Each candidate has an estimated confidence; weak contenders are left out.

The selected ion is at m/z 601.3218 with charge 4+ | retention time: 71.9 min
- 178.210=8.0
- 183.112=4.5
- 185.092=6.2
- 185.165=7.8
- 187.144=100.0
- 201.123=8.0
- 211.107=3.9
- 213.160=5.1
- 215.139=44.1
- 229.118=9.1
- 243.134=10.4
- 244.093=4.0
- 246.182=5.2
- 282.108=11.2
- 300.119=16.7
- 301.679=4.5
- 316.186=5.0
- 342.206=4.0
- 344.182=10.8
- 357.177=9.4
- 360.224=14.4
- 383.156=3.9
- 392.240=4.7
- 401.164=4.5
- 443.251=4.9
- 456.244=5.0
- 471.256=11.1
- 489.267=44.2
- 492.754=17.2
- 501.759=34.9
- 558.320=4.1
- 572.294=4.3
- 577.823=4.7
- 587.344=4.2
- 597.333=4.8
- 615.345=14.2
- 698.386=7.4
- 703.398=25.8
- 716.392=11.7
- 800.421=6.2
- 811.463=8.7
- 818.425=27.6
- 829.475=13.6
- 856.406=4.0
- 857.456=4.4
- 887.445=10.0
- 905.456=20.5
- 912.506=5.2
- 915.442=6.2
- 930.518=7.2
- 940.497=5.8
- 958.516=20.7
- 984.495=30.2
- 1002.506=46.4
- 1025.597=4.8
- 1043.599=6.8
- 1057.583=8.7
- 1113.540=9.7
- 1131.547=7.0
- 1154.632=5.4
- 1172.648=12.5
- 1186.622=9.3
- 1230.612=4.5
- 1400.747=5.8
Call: TLTGK[+114.0429]TITLEVEPSDTIENVK, probability 99%
Formula: C103H176N26O39
Share of listed intensity explained: 87%
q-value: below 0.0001
Residues the ladder does not order: T1-L2, G4-K5, V20-K21
Peaks accounted for: [(185.092, "PS internal"), (187.144, "a2"), (201.123, "EV-CO internal"), (211.107, "EV-H2O internal"), (215.139, "b2"), (229.118, "EV internal"), (243.134, "LE internal"), (244.093, "EN internal"), (246.182, "y2"), (282.108, "PSD-H2O internal"), (300.119, "PSD internal"), (301.679, "y5++"), (316.186, "b3"), (344.182, "TLE internal"), (357.177, "IEN internal"), (360.224, "y3"), (401.164, "PSDT internal"), (443.251, "TLEV internal"), (456.244, "IENV internal"), (471.256, "y4-H2O"), (489.267, "y4"), (492.754, "y9-H2O++"), (501.759, "y9++"), (558.320, "K[+114.0429]TIT internal"), (577.823, "b10-H2O++"), (597.333, "b5-H2O"), (615.345, "b5"), (698.386, "b6-H2O"), (703.398, "y6"), (716.392, "b6"), (800.421, "y7-H2O"), (811.463, "b7-H2O"), (818.425, "y7"), (829.475, "b7"), (887.445, "y8-H2O"), (905.456, "y8"), (912.506, "b8-H2O"), (930.518, "b8"), (984.495, "y9-H2O"), (1002.506, "y9"), (1025.597, "b9-H2O"), (1043.599, "b9"), (1113.540, "y10-H2O"), (1131.547, "y10"), (1154.632, "b10-H2O"), (1172.648, "b10"), (1230.612, "y11"), (1400.747, "b12")]

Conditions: Organism(s): Homo sapiens. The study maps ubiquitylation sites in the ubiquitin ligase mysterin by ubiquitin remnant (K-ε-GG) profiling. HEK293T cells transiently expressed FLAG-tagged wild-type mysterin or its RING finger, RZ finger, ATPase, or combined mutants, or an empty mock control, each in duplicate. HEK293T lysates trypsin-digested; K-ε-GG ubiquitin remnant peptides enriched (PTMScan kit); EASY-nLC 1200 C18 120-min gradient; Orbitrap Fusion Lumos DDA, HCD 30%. Sample details: strain: HEK293T; material: cells; genotype: mysterin RING finger and RZ finger mutant (H4014N/H4509A) overexpression; extract: K-ε-GG ubiquitin remnant peptide enrichment. Proteins were cut into peptides with trypsin. Run on Orbitrap Fusion Lumos, fragmented with HCD.